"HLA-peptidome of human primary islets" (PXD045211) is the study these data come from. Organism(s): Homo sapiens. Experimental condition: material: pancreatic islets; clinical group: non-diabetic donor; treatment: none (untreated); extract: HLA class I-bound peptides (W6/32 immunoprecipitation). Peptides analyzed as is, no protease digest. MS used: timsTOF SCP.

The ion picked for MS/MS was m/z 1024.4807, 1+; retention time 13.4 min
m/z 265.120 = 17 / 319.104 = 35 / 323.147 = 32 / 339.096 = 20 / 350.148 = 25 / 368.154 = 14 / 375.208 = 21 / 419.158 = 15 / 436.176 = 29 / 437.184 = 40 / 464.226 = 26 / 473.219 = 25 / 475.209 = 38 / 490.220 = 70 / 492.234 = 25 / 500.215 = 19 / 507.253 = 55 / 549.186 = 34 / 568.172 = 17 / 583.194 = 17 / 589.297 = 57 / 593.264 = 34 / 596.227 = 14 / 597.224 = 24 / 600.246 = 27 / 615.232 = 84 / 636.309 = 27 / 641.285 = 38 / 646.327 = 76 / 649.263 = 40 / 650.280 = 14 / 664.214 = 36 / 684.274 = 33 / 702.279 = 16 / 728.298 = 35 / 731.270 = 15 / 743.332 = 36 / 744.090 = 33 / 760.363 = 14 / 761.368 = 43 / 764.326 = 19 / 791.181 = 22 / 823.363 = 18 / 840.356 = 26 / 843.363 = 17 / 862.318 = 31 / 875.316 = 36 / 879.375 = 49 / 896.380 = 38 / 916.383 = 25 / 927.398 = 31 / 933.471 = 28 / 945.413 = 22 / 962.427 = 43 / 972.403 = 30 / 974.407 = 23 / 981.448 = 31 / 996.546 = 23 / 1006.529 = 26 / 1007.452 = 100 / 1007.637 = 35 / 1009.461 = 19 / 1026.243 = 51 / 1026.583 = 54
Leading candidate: TYNGVDNNK, 99%
Molecular formula: C42H65N13O17; Precursor error: +11.0 ppm; Share of listed intensity explained: 21%; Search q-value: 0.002; Taxon: Homo sapiens; Measured neutral mass: 1023.473 Da
Labelled peaks:
* 1007.452 = precursor-NH3
* 646.327 = y6
* 490.220 = y4
* 589.297 = y5
* 743.332 = y7-NH3
* 375.208 = y3
* 764.326 = b7
* 265.120 = b2
* 419.158 = b4-NH3
* 650.280 = b6
* 760.363 = y7